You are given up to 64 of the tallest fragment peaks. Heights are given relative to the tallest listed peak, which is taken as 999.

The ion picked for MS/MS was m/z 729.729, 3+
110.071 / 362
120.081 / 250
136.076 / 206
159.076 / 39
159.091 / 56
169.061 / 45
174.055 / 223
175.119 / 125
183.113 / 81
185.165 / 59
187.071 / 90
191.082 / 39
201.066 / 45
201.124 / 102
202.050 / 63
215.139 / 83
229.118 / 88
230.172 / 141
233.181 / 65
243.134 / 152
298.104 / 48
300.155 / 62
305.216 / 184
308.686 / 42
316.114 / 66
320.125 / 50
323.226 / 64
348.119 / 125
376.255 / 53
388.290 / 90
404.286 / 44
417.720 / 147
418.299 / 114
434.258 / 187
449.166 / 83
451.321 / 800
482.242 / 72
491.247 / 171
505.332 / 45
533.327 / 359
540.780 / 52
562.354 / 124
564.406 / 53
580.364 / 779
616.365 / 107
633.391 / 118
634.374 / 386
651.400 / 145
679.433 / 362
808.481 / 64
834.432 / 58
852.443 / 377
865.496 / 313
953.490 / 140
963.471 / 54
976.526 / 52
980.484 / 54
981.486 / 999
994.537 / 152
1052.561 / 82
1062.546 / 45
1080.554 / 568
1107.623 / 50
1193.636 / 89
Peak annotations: 159.076: internal EG-CO | 159.091: W immonium | 169.061: internal EG-H2O | 183.113: internal VT-H2O | 187.071: internal EG | 201.124: internal VT | 215.139: internal LE-CO | 229.118: internal EV | 243.134: internal LE | 298.104: internal EGE-H2O | 300.155: internal LEG | 305.216: intact tag | 316.114: internal EGE | 320.125: internal TW[+31.9898] | 348.119: internal W[+31.9898]E | 434.258: b1 | 449.166: internal TW[+31.9898]E | 451.321: y1 | 505.332: a2 | 533.327: b2 | 562.354: y2-H2O | 580.364: y2 | 616.365: b3-H2O | 634.374: b3 | 679.433: y3 | 808.481: y4 | 834.432: b4-H2O | 852.443: b4 | 865.496: y5 | 953.490: a5 | 963.471: b5-H2O | 976.526: y6-H2O | 981.486: b5 | 994.537: y6 | 1052.561: a6 | 1062.546: b6-H2O | 1080.554: b6 | 1107.623: y7 | 1193.636: b7
Best candidate: [+304.2071]-EVTW[+31.9898]EVLEGEVEK[+304.2071]
Certainty: very likely, 90%
Modified residues: a TMTpro tag on the N-terminus, dioxidation on W4 and a TMTpro tag on K13
Calculated monoisotopic mass: 2186.1604 Da
Share of listed intensity explained: 73%
Cleavages seen: 12 of 12
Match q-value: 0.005
Residues whose order the peaks leave open: none

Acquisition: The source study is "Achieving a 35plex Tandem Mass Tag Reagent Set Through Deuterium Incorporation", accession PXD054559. Species sampled: Homo sapiens. Sample conditions: material: cells. Protease: trypsin. Peptides were fragmented with HCD.